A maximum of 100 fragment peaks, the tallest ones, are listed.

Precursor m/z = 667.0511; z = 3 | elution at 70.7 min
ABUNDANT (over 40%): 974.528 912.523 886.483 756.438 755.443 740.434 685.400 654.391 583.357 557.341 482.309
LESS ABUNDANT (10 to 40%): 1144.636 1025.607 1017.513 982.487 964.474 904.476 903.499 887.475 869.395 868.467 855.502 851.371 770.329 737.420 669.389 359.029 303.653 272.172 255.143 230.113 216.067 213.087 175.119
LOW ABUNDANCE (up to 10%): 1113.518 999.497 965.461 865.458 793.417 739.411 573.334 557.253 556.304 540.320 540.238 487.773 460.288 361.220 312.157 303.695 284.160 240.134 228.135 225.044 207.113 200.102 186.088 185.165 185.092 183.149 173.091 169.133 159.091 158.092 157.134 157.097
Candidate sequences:
* KAEVQLAYAIGVAQPVSVR - 99%
Precursor mass error: +2.6 ppm
Matched intensity: 49%
Bond coverage: 13 of 18
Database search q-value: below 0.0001
Taxon: Streptococcus mutans
Precursor neutral mass: 1998.131 Da
Order not fixed by the main ion series: K1-Q5, S17-V18
Ions assigned: 157.097 internal GV, 158.092 y1-NH3, 175.119 y1, 200.102 internal AQ, 228.135 internal VQ, 284.160 internal PVS, 312.157 b3-NH3, 361.220 y3, 460.288 y4, 487.773 b9^2, 540.320 y5-NH3, 556.304 b5, 557.341 y5, 669.389 b6, 685.400 y6, 739.411 y7-NH3, 740.434 b7, 756.438 y7, 855.502 y8, 886.483 b8-NH3, 903.499 b8, 912.523 y9, 974.528 b9, 1025.607 y10, 1144.636 b11
Another precursor seems to contribute: EKGENPDVLMMTATPIPR [z=3] - 272.172 y2, 482.309 y4, 583.357 y5, 654.391 y6, 755.443 y7, 770.329 b7, 869.395 b8, 982.487 b9, 1113.518 b10

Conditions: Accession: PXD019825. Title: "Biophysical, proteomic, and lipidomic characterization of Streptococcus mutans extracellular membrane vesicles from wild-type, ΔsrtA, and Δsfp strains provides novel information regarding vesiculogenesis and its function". Organism of origin: Streptococcus mutans serotype C. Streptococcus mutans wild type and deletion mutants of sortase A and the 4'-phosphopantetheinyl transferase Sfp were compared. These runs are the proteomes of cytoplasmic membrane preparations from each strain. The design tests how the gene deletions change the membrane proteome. The sample: material: cytoplasmic membrane; medium: Terleckyj defined medium; genotype: wild type. Protein digestion was performed with trypsin. Spectra were acquired on Q Exactive HF.